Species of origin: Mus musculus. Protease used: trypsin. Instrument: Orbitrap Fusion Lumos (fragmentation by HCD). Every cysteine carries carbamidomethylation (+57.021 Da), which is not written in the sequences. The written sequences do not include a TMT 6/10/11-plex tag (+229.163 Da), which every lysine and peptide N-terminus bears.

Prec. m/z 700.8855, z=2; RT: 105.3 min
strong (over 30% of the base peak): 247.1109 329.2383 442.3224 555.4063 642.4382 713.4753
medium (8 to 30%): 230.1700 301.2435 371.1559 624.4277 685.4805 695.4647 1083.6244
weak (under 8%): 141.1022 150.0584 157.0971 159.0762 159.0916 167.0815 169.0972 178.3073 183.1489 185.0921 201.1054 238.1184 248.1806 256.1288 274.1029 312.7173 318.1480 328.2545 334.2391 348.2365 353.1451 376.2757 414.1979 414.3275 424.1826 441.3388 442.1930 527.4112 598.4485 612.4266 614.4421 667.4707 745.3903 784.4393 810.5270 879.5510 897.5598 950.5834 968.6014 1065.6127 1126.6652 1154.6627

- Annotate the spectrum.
  y1 150.0584
y2 247.1109
y3 318.1480
b1 329.2383
b2 442.3224
b3 555.4063
b4 642.4382
b5 713.4753
b6 810.5270
b7 897.5598
b8 968.6014
b9 1083.6244
b10 1154.6627
b4-H2O 624.4277
b5-H2O 695.4647
b7-H2O 879.5510
b8-H2O 950.5834
b9-H2O 1065.6127
a1 301.2435
a2 414.3275
a3 527.4112
a4 614.4421
a5 685.4805
a10 1126.6652
int. AP-CO 141.1022
int. PS-CO 157.0971
int. SA 159.0762
int. PS-H2O 167.0815
int. AP 169.0972
int. PS 185.0921
int. SAP-H2O 238.1184
int. SAP 256.1288
int. SAD 274.1029
int. PSAD 371.1559
int. PSADA 442.1930
whole tag 230.1700

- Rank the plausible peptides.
  VIISAPSADAPM (confidence 99%)

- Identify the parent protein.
  Glyceraldehyde-3-phosphate dehydrogenase (Gapdh, P16858), residues 117 to 128; the same sequence is also encoded elsewhere (other genes: 4).

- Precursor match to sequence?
  The calculated m/z equals 700.8865; accordingly, the error equals -1.4 ppm.

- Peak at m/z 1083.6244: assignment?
  The peak at m/z 1083.6244 is the ion b9, which here means the first 9 residues (VIISAPSAD), charge 1+.

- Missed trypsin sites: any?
  Missed cleavages: none.